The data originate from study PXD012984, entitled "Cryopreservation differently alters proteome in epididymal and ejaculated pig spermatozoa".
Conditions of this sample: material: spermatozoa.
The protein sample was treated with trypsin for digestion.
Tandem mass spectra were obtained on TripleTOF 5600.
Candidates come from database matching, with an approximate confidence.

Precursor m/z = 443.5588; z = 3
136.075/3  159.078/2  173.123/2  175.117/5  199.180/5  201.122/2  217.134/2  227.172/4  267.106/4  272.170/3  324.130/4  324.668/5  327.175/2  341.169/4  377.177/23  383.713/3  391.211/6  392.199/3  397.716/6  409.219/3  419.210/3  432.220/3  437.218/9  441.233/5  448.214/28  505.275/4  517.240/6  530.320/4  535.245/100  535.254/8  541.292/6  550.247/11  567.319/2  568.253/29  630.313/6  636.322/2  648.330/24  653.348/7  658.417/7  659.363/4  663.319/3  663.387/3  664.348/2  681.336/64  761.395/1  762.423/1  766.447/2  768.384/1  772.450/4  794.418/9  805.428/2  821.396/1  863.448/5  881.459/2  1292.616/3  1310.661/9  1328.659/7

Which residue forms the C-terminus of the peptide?
R = arginine.

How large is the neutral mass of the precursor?
That works out to 1327.655 Da: (m/z − 1.00728) × 3.

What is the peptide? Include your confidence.
EHGIMLLSASDR, probability 99%

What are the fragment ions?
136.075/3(?)  159.078/2(int(SA))  173.123/2(?)  175.117/5(y1)  199.180/5(?)  201.122/2(int(LS))  217.134/2(?)  227.172/4(?)  267.106/4(b2)  272.170/3(?)  324.130/4(b3)  324.668/5(y6++)  327.175/2(?)  341.169/4(b6++)  377.177/23(y3)  383.713/3(?)  391.211/6(?)  392.199/3(?)  397.716/6(b7++)  409.219/3(a4)  419.210/3(b4-H2O)  432.220/3(b8-H2O++)  437.218/9(b4)  441.233/5(b8++)  448.214/28(y4)  505.275/4(?)  517.240/6(y5-H2O)  530.320/4(?)  535.245/100(y5)  535.254/8(?)  541.292/6(?)  550.247/11(b5-H2O)  567.319/2(?)  568.253/29(b5)  630.313/6(y6-H2O)  636.322/2(?)  648.330/24(y6)  653.348/7(?)  658.417/7(?)  659.363/4(?)  663.319/3(b6-H2O)  663.387/3(?)  664.348/2(?)  681.336/64(b6)  761.395/1(?)  762.423/1(?)  766.447/2(?)  768.384/1(?)  772.450/4(?)  794.418/9(b7)  805.428/2(?)  821.396/1(?)  863.448/5(b8-H2O)  881.459/2(b8)  1292.616/3(?)  1310.661/9(?)  1328.659/7(p)

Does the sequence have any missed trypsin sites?
No missed sites.

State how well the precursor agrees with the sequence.
The error is -0.6 ppm, given a calculated m/z of 443.5591.

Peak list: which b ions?
b2, b3, b4, b5, b6, b7 and b8.